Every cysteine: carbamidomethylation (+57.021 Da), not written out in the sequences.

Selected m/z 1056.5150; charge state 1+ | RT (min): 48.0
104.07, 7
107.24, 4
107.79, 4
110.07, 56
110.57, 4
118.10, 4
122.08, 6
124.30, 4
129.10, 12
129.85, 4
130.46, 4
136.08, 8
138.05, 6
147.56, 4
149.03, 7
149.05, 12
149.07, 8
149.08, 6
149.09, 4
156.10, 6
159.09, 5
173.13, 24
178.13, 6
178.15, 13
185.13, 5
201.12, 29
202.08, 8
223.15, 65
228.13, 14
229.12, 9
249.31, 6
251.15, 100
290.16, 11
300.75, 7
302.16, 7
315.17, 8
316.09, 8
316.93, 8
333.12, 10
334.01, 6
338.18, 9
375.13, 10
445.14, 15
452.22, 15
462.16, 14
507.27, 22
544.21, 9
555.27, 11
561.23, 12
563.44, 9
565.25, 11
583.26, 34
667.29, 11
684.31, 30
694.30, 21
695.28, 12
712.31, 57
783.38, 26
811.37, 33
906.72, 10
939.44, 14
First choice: HLSNMEVQV (secure, 99%)
Molecular formula: C44H73N13O15S
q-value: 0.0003
Measured neutral mass: 1055.508 Da
Stretches of unproven order: H1-L2
Fragment assignments:
110.07: Imm-H
173.13: int LS-CO
201.12: int LS
202.08: int SN
223.15: a2+
228.13: y2-H2O+
229.12: int EV
251.15: b2+
315.17: int LSN
333.12: int SNM
338.18: b3+
375.13: int NME
452.22: b4+
462.16: int SNME
555.27: a5+
565.25: b5-H2O+
583.26: b5+
684.31: a6+
694.30: b6-H2O+
695.28: b6-NH3+
712.31: b6+
783.38: a7+
811.37: b7+
939.44: b8+

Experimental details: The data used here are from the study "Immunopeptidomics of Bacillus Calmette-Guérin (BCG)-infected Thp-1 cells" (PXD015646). Sample details: organism: Homo sapiens infected with Mycobacterium bovis BCG; strain: THP-1; material: macrophage-like cells (PMA-differentiated); treatment: infection with BCG-GFP; extract: HLA class I-bound peptides (W6/32 immunoprecipitation); fraction: pooled odd HPLC fractions. Digestion protocol: none (no protease). Instrument | Orbitrap Fusion Lumos.